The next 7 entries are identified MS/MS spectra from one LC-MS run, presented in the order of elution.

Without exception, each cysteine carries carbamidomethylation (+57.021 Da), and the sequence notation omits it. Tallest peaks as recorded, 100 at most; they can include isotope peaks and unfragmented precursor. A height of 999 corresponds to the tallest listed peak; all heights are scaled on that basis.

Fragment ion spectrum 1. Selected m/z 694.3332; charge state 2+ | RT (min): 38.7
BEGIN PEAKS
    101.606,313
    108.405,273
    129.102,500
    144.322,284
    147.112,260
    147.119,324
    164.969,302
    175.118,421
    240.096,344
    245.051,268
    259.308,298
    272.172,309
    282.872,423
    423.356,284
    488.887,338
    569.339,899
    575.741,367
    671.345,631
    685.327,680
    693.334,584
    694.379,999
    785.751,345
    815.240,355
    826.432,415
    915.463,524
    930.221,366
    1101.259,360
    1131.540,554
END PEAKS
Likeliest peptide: QQSSMEQPSLPR
ID confidence: fairly high
Chemical formula: C56H94N18O21S; Bond coverage: 5 of 11
Peak labels:
175.12: y1
240.10: b2-NH3
272.17: y2
569.34: y5
685.33: parent-H2O 2+
826.43: y7
1131.54: y10

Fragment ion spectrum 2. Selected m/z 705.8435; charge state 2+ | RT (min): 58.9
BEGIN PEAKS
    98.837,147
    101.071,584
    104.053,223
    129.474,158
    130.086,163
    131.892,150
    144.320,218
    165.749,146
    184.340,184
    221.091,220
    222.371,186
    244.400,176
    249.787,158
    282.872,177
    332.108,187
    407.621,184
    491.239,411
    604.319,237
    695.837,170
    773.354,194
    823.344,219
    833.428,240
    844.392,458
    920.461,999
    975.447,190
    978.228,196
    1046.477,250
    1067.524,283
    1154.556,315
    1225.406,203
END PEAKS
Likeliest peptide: GAQSFSTQLGQMR
ID confidence: fairly high
Chemical formula: C58H95N19O20S; Bond coverage: 5 of 12
Peak labels:
101.07: a2
104.05: imm M
491.24: y4
604.32: y5
833.43: y7
1067.52: y9
1154.56: y10

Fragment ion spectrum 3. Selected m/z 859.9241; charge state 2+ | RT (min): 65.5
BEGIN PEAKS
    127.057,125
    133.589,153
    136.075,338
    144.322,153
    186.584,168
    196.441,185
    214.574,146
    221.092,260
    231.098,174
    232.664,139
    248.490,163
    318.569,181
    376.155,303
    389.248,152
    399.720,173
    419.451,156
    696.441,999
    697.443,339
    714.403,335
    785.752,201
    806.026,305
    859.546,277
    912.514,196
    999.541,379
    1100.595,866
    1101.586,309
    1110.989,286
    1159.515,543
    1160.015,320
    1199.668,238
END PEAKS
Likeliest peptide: SDTESVTSSEPPILTR
ID confidence: fairly high
Chemical formula: C71H119N19O30; Bond coverage: 6 of 15
Peak labels:
389.25: y3
696.44: y6
697.44: y6 13C
912.51: y8
999.54: y9
1100.60: y10
1199.67: y11

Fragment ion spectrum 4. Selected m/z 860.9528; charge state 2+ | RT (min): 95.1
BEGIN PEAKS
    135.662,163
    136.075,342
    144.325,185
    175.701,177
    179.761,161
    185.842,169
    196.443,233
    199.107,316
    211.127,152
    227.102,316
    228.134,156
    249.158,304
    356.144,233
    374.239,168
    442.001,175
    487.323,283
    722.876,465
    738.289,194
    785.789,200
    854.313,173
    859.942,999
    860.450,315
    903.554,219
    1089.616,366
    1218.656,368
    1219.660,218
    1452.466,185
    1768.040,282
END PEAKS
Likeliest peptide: LYPEEGETTTILNIK
ID confidence: fairly high
Chemical formula: C77H125N17O27; Bond coverage: 6 of 14
Peak labels:
136.08: imm Y
199.11: internal PE-CO
227.10: internal PE
228.13: internal LN
249.16: a2
356.14: internal PEE
374.24: y3
487.32: y4
722.88: y13 2+
903.55: y8
1089.62: y10
1218.66: y11
1219.66: y11 13C

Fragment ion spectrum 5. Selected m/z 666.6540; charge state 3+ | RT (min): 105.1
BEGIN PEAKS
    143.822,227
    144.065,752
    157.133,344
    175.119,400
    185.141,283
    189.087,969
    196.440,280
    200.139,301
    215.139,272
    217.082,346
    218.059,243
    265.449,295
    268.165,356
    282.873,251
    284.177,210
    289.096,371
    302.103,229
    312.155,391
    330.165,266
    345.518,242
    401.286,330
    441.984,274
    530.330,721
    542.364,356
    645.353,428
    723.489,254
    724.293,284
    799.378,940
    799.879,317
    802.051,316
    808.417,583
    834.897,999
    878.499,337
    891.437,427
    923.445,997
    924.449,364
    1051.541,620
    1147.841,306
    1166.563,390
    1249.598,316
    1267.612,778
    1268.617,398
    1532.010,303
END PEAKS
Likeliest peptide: DTLAGCLTDKDYDELLR
ID confidence: high
Chemical formula: C84H136N22O32S; Bond coverage: 12 of 16
Peak labels:
175.12: y1
189.09: a2
215.14: internal TL
217.08: b2
218.06: internal GC
289.10: internal AGC
312.16: b3-H2O
330.17: b3
401.29: y3
530.33: y4
645.35: y5
799.38: y13 2+
799.88: y13 2+ 13C
808.42: y6
834.90: y14 2+
891.44: y15 2+
923.45: y7
924.45: y7 13C
1051.54: y8
1166.56: y9
1249.60: y10-H2O
1267.61: y10
1268.62: y10 13C

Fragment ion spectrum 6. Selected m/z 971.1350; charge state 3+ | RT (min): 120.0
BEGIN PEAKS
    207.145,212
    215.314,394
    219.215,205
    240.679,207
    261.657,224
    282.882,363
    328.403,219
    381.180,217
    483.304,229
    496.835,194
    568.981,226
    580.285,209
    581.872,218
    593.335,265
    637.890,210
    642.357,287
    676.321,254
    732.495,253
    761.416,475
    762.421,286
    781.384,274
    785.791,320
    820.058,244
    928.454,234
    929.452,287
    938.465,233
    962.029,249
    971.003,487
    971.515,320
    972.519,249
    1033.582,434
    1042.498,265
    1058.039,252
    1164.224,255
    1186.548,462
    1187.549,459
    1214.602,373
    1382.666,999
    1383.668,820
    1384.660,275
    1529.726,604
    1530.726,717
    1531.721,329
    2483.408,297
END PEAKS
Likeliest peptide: TRLVGDESLENWEPVGSGGFGDVYTAR
ID confidence: fairly high
Chemical formula: C127H191N35O44; Bond coverage: 7 of 26
Peak labels:
642.36: b6
781.38: y7
928.45: y8
1042.50: y10
1186.55: y12
1187.55: y12 13C
1214.60: b11
1382.67: y14
1383.67: y14 13C
1384.66: y14 13C2
1529.73: b13
1530.73: b13 13C
1531.72: b13 13C2

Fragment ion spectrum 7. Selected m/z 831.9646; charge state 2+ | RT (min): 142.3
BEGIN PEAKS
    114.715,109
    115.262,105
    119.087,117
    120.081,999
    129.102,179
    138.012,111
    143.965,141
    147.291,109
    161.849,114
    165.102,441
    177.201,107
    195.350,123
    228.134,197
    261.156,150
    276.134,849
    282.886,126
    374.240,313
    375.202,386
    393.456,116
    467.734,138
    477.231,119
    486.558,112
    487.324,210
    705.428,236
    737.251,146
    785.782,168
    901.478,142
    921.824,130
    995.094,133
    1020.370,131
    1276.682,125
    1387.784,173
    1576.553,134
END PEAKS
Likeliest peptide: FQVLNNEIFAILNK
ID confidence: fairly high
Chemical formula: C78H123N19O21; Bond coverage: 6 of 13
Peak labels:
120.08: imm F
129.10: y1-H2O
228.13: internal QV
261.16: y2
276.13: b2
374.24: y3
375.20: b3
487.32: y4
705.43: y6
1387.78: y12

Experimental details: The sample derives from Sparus aurata. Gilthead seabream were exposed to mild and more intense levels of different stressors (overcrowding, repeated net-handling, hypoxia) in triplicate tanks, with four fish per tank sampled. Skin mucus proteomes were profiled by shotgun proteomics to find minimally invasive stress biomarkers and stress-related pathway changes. Experimental condition: material: skin mucus; treatment: hypoxia. The sample was digested using trypsin. Instrument = Q Exactive.